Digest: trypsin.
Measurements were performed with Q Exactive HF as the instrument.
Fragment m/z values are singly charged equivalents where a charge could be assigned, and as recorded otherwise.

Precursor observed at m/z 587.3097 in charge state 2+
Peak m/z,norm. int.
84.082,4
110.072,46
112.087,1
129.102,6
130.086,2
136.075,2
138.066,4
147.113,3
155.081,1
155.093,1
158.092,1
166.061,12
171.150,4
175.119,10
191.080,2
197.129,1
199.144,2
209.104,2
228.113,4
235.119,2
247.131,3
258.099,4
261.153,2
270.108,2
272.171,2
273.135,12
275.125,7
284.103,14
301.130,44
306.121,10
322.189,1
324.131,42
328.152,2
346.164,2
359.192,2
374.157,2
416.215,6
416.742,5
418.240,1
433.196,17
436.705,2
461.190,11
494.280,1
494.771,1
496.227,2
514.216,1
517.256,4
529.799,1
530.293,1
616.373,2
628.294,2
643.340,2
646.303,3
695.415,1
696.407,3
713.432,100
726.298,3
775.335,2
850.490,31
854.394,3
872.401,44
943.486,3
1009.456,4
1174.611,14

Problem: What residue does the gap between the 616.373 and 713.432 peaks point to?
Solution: The residue matching the gap of 97.059 is proline (P), residue mass 97.053.

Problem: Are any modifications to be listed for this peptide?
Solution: No modification to report.

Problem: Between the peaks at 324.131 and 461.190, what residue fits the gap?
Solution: A residue mass of 137.059, that of histidine (H), matches the observed gap of 137.059.

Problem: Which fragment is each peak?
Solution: 175.12 [y1]; 418.24 [y4]; 616.37 [y6]; 713.43 [y7]; 850.49 [y8]; 494.28 [y9^2+]; 529.80 [y10^2+]; 324.13 [b3]; 461.19 [b4]; 158.09 [y1-17]; 695.42 [y7-18]; 696.41 [y7-17]; 416.74 [y8-18^2+]; 306.12 [b3-18]; 433.20 [a4]; 171.15 [internal VV-28]; 197.13 [internal PV]; 199.14 [internal VV]; 209.10 [internal AH]; 235.12 [internal HP]; 247.13 [internal HH-28]; 275.13 [internal HH]; 346.16 [internal AHH]; 110.07 [Imm-H]; 112.09 [Imm-R-17]

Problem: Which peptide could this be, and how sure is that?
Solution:
#1 DAHHPVVTAAR: 0.99